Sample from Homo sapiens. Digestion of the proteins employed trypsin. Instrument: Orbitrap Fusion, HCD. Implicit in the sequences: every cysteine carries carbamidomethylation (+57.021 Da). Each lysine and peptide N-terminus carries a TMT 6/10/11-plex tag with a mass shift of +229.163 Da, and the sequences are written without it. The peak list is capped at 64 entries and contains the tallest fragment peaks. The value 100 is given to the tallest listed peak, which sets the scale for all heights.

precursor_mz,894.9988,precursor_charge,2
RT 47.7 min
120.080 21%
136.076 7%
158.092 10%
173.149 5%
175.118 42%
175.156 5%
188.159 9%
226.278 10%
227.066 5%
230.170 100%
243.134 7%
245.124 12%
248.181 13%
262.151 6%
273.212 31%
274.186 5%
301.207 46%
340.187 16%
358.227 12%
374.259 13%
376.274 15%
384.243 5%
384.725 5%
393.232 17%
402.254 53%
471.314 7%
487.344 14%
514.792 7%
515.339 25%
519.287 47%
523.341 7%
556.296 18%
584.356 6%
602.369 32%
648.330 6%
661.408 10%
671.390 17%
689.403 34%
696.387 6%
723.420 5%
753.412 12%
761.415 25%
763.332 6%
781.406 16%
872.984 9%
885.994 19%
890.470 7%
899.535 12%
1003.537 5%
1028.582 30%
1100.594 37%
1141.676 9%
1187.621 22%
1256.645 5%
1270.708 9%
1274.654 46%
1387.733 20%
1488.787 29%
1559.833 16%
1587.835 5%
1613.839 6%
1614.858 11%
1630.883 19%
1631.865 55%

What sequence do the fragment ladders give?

Charge 2+ and m/z 894.9988 put the neutral mass of the precursor at 1787.983 Da.

Take water plus a proton (19.018) as the start and read the y series from the C-terminus:
y1 175.118: +156.100 = R
y2 262.151: +87.033 = S
y 519.287: +257.136 = maybe A + W, or R + T; order not shown
y 648.330: +129.043 = E
y 761.415: +113.085 = L/I
y 1003.537: +242.122 = maybe E + L/I; order not shown
y 1100.594: +97.057 = P
y 1187.621: +87.027 = S
y 1274.654: +87.033 = S
y 1387.733: +113.079 = L/I
y 1488.787: +101.054 = T
Delta (MH+ - last y): 300.20 = A with the terminal +229.16

The b series goes from the N-terminus, and its starting value is a proton (1.007):
b1 301.207: +300.200 = A with the terminal +229.16
b2 402.254: +101.047 = T
b3 515.339: +113.085 = L/I
b4 602.369: +87.030 = S
b5 689.403: +87.034 = S
b7 899.535: +210.132 = maybe L/I + P; order not shown
b8 1028.582: +129.047 = E
b10 1270.708: +242.126 = maybe E + L/I; order not shown

The complement of y 1003.537 lies 113.07 from b 899.535: L/I

Reading, N- to C-terminus: ATLSSPLELE[257.136]SR (unresolved stretches are given as masses). Leu and Ile weigh the same, so both are written L.

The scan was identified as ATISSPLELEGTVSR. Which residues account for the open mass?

257.136: GTV, 257.138 by calculation
Calculated mass 1787.983 Da; observed 1787.983 Da.

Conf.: 99%
Fragment annotation: 158.092 = y1-NH3; 175.118 = y1; 230.170 = tag ion; 243.134 = LE internal; 245.124 = y2-NH3; 262.151 = y2; 273.212 = a1; 301.207 = b1; 340.187 = PLE internal; 374.259 = a2; 384.243 = b2-H2O; 402.254 = b2; 487.344 = a3; 515.339 = b3; 519.287 = y5; 584.356 = b4-H2O; 602.369 = b4; 648.330 = y6; 661.408 = a5; 671.390 = b5-H2O; 689.403 = b5; 761.415 = y7; 885.994 = precursor-H2O²⁺; 899.535 = b7; 1003.537 = y9; 1028.582 = b8; 1100.594 = y10; 1187.621 = y11; 1256.645 = y12-H2O; 1270.708 = b10; 1274.654 = y12; 1387.733 = y13; 1488.787 = y14